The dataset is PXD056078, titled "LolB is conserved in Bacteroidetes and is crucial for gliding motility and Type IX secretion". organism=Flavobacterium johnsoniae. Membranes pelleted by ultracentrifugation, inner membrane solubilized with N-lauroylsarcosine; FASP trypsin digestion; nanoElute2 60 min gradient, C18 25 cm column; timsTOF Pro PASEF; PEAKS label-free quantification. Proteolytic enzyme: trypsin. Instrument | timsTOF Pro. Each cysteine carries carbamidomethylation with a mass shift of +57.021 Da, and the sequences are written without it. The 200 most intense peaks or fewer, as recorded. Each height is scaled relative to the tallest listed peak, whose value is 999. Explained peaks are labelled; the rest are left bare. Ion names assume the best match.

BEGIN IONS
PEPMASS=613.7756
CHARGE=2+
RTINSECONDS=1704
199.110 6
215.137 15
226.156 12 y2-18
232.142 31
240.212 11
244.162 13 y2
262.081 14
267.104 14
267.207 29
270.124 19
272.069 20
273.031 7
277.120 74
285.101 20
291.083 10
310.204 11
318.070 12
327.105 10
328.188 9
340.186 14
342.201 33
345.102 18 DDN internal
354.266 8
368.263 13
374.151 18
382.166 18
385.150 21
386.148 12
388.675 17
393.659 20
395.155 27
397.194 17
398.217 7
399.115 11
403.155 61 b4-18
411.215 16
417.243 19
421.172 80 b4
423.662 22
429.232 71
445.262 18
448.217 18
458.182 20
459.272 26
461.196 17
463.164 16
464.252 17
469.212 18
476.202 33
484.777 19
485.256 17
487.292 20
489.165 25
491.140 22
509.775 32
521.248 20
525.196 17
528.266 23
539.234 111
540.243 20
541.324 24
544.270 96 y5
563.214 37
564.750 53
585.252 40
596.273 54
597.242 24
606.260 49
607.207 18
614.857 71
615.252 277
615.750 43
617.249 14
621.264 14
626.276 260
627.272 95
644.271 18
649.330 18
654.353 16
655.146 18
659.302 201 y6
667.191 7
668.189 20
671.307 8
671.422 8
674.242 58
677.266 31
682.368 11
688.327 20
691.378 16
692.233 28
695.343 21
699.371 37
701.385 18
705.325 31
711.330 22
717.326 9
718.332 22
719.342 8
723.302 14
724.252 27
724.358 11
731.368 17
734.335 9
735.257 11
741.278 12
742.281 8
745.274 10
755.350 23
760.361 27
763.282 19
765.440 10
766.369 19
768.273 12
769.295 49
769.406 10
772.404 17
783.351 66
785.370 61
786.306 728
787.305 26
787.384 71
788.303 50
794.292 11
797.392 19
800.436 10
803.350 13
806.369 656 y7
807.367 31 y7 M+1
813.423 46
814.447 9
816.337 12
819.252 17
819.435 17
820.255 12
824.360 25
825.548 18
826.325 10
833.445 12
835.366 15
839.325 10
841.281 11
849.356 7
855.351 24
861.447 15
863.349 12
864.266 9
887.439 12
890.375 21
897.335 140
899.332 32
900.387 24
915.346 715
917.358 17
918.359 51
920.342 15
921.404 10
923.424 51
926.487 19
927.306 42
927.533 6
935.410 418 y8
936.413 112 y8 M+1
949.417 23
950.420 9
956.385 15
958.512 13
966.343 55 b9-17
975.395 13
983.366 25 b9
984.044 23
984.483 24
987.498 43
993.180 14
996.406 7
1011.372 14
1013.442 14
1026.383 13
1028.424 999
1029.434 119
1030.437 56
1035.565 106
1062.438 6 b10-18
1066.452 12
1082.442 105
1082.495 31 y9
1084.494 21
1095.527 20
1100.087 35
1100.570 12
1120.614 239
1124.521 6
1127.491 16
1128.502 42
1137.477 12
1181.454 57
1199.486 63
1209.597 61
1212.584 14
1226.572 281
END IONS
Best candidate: SGFEFDDNAPK, 99%
Theoretical neutral mass: 1225.5251 Da
Error: +9.4 ppm
Share of listed intensity explained: 18%
Bond coverage: 6 of 10
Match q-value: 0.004
Order not fixed by the main ion series: S1-G2, D7-A9, P10-K11